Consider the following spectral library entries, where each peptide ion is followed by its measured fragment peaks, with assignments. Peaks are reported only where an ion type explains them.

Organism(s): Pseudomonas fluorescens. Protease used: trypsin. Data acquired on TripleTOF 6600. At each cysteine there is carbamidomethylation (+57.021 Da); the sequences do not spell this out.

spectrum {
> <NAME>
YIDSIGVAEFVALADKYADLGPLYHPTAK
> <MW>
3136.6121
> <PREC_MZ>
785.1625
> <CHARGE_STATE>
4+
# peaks
86.097 = 0.15 "immonium L/I"
120.080 = 0.03 "immonium F"
129.103 = 0.03 "y1-H2O+"
136.076 = 0.18 "immonium Y"
249.161 = 0.43 "a2+"
277.155 = 0.16 "b2+"
392.181 = 0.05 "b3+"
416.248 = 0.13 "y4+"
447.222 = 0.02 "internal VAEF"
461.201 = 0.07 "b4-H2O+"
463.758 = 0.05 "y8++"
479.218 = 0.09 "b4+"
553.308 = 0.07 "y5+"
564.300 = 0.04 "a5+"
574.284 = 0.10 "b5-H2O+"
592.298 = 0.06 "b5+"
716.367 = 0.11 "y6+"
830.449 = 0.05 "y23+++"
849.442 = 0.16 "y24+++"
926.510 = 0.38 "y8+"
983.529 = 0.36 "y9+"
1095.584 = 0.18 "y20++"
1096.606 = 0.09 "y10+"
1211.642 = 0.10 "y11+"
1264.668 = 0.02 "y12-H2O+"
1282.679 = 0.07 "y12+"
1445.729 = 0.09 "y13+"
1573.839 = 0.03 "y14+"
1944.021 = 0.12 "y18+"
2319.206 = 0.09 "y21+"
2390.252 = 0.36 "y22+"
2546.304 = 0.29 "y24+"
2861.473 = 0.72 "y27+"
3137.615 = 1.00 "precursor+"
}
Confidence: firm

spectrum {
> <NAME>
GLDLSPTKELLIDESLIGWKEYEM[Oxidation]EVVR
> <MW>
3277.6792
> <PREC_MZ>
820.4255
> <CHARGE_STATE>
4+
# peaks
86.098 = 1.00 "immonium L/I"
143.120 = 0.08 "a2+"
171.114 = 0.06 "b2+"
175.119 = 0.06 "y1+"
286.142 = 0.09 "b3+"
486.255 = 0.09 "b5+"
569.336 = 0.06 "internal PTKEL"
777.885 = 0.14 "y12++"
778.391 = 0.24 "y6+"
877.446 = 0.11 "b23+++"
910.494 = 0.18 "b17-H2O++"
941.478 = 0.66 "b9+"
1002.521 = 0.24 "b26+++"
1037.564 = 0.07 "b10-NH3+"
1054.579 = 0.52 "b10+"
1056.536 = 0.33 "y17++"
1070.481 = 0.11 "y8+"
1167.659 = 0.67 "b11+"
1198.600 = 0.08 "y9+"
1280.761 = 0.11 "b12+"
1384.669 = 0.11 "y10+"
1441.688 = 0.20 "y11+"
1998.960 = 0.81 "y16+"
2225.115 = 0.24 "y18+"
}
Confidence: firm